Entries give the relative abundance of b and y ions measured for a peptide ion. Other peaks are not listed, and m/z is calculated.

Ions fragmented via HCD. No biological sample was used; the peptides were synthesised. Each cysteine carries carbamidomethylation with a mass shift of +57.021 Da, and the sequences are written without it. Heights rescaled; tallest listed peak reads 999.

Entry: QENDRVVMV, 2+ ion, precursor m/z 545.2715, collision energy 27
118.086 ... 293 y(1)+
249.127 ... 999 y(2)+
258.108 ... 133 b(2)+
348.195 ... 53 y(3)+
371.678 ... 186 b(6)++
421.212 ... 480 b(7)++
486.732 ... 280 b(8)++
603.365 ... 93 y(5)+
643.279 ... 27 b(5)+
718.392 ... 93 y(6)+
742.348 ... 186 b(6)+
832.435 ... 466 y(7)+
841.416 ... 999 b(7)+
961.477 ... 146 y(8)+
972.457 ... 293 b(8)+

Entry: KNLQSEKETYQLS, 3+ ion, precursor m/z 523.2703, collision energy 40
106.050 ... 999 y(1)+
219.134 ... 544 y(2)+
243.145 ... 158 b(2)+
356.229 ... 298 b(3)+
484.288 ... 175 b(4)+
529.777 ... 386 b(9)++
571.320 ... 88 b(5)+
611.304 ... 210 y(5)+
700.362 ... 333 b(6)+
828.457 ... 140 b(7)+
957.500 ... 140 b(8)+
1058.548 ... 70 b(9)+

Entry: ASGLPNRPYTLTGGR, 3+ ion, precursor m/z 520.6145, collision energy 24
159.076 ... 30 b(2)+
216.098 ... 30 b(3)+
329.182 ... 60 b(4)+
390.210 ... 20 y(4)+
567.804 ... 10 y(10)++
616.331 ... 999 y(11)++
672.873 ... 20 y(12)++
701.383 ... 200 y(13)++
744.900 ... 40 y(14)++

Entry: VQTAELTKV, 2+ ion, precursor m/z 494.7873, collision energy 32
118.086 ... 93 y(1)+
228.134 ... 626 b(2)+
246.181 ... 440 y(2)+
329.182 ... 67 b(3)+
347.229 ... 333 y(3)+
436.248 ... 306 b(8)++
460.313 ... 186 y(4)+
589.356 ... 146 y(5)+
660.393 ... 226 y(6)+
761.440 ... 999 y(7)+
871.488 ... 93 b(8)+
889.499 ... 146 y(8)+

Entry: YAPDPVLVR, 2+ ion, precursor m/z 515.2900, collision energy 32
175.119 ... 30 y(1)+
235.108 ... 110 b(2)+
274.187 ... 10 y(2)+
292.200 ... 340 y(5)++
349.713 ... 20 y(6)++
387.271 ... 60 y(3)+
398.240 ... 390 y(7)++
433.758 ... 20 y(8)++
486.340 ... 40 y(4)+
583.393 ... 999 y(5)+
698.420 ... 140 y(6)+
795.472 ... 290 y(7)+
866.509 ... 20 y(8)+

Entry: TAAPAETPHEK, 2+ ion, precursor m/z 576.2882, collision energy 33
147.113 ... 110 y(1)+
173.092 ... 749 b(2)+
244.129 ... 200 b(3)+
276.155 ... 120 y(2)+
454.727 ... 999 y(8)++
490.246 ... 240 y(9)++
510.267 ... 350 y(4)+
611.315 ... 150 y(5)+
740.357 ... 190 y(6)+
811.394 ... 360 y(7)+
908.447 ... 899 y(8)+
979.484 ... 210 y(9)+